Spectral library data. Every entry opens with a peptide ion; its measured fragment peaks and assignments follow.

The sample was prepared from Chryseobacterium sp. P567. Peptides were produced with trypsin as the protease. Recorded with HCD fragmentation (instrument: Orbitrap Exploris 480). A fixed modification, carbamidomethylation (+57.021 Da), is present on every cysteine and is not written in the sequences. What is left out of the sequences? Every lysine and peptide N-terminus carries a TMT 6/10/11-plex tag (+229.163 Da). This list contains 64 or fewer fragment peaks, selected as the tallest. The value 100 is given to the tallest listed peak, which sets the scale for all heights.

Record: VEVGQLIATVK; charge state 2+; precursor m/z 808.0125
175.156	6	?
176.160	7	?
188.160	5	?
202.078	16	?
230.170	100	whole tag
299.171	3	int. GQL
301.243	27	a1
316.166	4	?
329.238	45	b1
376.276	71	y1
430.286	12	a2
458.281	79	b2
475.344	29	y2
490.319	7	?
493.308	22	?
493.809	23	?
529.354	13	a3
557.349	37	b3
557.829	11	?
558.329	19	?
576.391	38	y3
587.428	5	?
596.304	8	?
606.355	12	?
606.856	22	?
614.371	19	b4
631.396	5	?
647.429	61	y4
665.892	4	?
666.393	17	?
677.400	3	?
679.890	12	?
680.391	48	?
714.434	14	a5
715.408	7	?
715.909	32	?
742.429	60	b5
751.427	7	?
760.512	38	y5
786.000	6	?
799.008	18	p-H2O^2
827.519	9	a6
855.512	63	b6
873.595	23	y6
968.596	43	b7
986.608	3	?
1001.653	9	y7
1039.633	29	b8
1058.676	39	y8
1096.659	4	?
1115.655	6	?
1122.671	11	b9-H2O
1140.680	17	b9
1157.745	19	y9
1221.740	13	b10-H2O
1239.751	6	b10
1257.760	3	?
1268.777	4	y10-H2O
1286.787	27	y10
1385.855	10	?
1439.880	7	?
1456.897	23	?
1457.895	55	?
1460.902	16	?
Chance of being right: 0.99

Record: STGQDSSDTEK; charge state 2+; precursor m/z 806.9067
111.939	3	?
159.133	3	?
161.744	3	?
173.149	9	?
175.156	10	?
183.913	3	?
186.152	5	?
188.159	5	?
202.077	87	?
230.170	100	whole tag
289.207	11	a1
317.202	30	b1
330.269	3	?
376.276	50	y1
390.254	8	a2
400.239	3	b2-H2O
418.248	17	b2
475.271	14	b3
505.316	12	y2
562.340	3	?
575.336	8	a4
597.623	3	?
603.330	14	b4
606.366	80	y3
620.356	3	?
621.339	3	?
646.274	3	?
646.370	4	?
718.356	89	b5
721.392	10	y4
766.886	4	?
774.886	3	?
782.892	3	?
784.893	19	?
788.894	10	?
791.898	6	?
797.900	61	p-H2O^2
864.420	4	a7
877.441	4	y6-H2O
892.419	6	b7
895.456	65	y6
910.430	4	?
989.435	3	b8-H2O
993.464	3	y7-NH3
1007.445	68	b8
1010.479	18	y7
1108.494	10	b9
1138.546	5	y8
1164.444	4	?
1195.563	20	y9
1209.533	5	?
1219.523	4	b10-H2O
1237.534	25	b10
1255.556	16	?
1296.610	26	y10
1383.639	33	?
1411.652	3	?
1412.654	4	?
1422.656	3	?
1437.668	10	?
1440.666	15	?
1454.677	31	?
1455.680	77	?
1458.687	51	?
Chance of being right: 0.99

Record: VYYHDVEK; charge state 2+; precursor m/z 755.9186
110.071	9	H immonium
136.075	3	Y immonium
150.413	4	?
155.126	2	?
157.132	2	?
158.129	5	?
158.137	4	?
173.149	3	?
175.156	6	?
176.160	8	?
188.160	6	?
202.077	22	?
230.170	100	whole tag
253.093	7	int. HD
301.130	3	int. YH
301.243	38	a1
328.254	2	?
329.238	66	b1
352.161	2	int. HDV
376.275	39	y1
416.157	4	int. YHD
428.739	13	y5^2
454.228	4	b5^2
464.192	3	int. YYH
464.307	8	a2
481.202	3	int. HDVE
487.308	2	y2-H2O
492.301	57	b2
505.318	27	y2
510.271	2	y6^2
579.218	7	int. YYHD
591.801	5	y7^2
604.386	63	y3
627.370	14	a3
655.364	39	b3
676.857	3	?
677.355	6	?
678.288	4	?
699.343	4	?
719.413	48	y4
746.914	8	p-H2O^2
750.325	2	?
764.428	11	a4
792.423	17	b4
835.465	2	?
849.390	2	?
856.470	51	y5
862.407	3	?
907.449	58	b5
978.543	3	?
1006.518	14	b6
1019.534	35	y6
1025.474	4	?
1107.568	2	a7
1135.561	16	b7
1153.571	9	?
1164.574	2	?
1182.597	45	y7
1196.581	2	?
1281.667	15	?
1335.680	7	?
1338.688	2	?
1352.702	33	?
1353.703	81	?
Chance of being right: 0.99

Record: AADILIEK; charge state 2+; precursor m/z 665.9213
110.071	11	?
120.081	11	?
136.075	9	?
157.133	7	?
159.091	6	?
173.149	4	?
175.119	9	?
175.156	5	?
188.160	8	?
192.102	23	?
199.108	4	?
202.077	31	?
230.170	85	whole tag
232.140	6	?
248.181	4	?
273.135	5	?
273.212	15	a1
301.207	28	b1
334.139	7	?
344.250	5	a2
345.224	5	?
372.244	16	b2
376.275	46	y1
487.271	100	b3
503.292	4	?
505.318	34	y2
531.288	7	?
561.272	11	?
572.360	5	a4
600.355	41	b4
614.325	4	?
618.402	31	y3
644.308	7	?
656.916	7	p-H2O^2
662.319	21	?
685.443	11	a5
713.438	54	b5
731.486	32	y4
733.390	6	?
737.405	16	?
743.370	12	?
761.387	29	?
798.526	6	a6
826.521	32	b6
844.569	43	y5
851.444	5	?
872.408	10	?
874.480	5	?
875.473	7	?
945.509	6	?
946.511	9	?
955.563	24	b7
959.595	14	y6
973.577	6	?
985.489	5	?
986.495	6	?
1030.633	21	y7
1056.526	4	?
1057.530	5	?
1101.672	16	?
1155.692	4	?
1156.689	5	?
1172.710	27	?
1173.710	55	?
Chance of being right: 0.99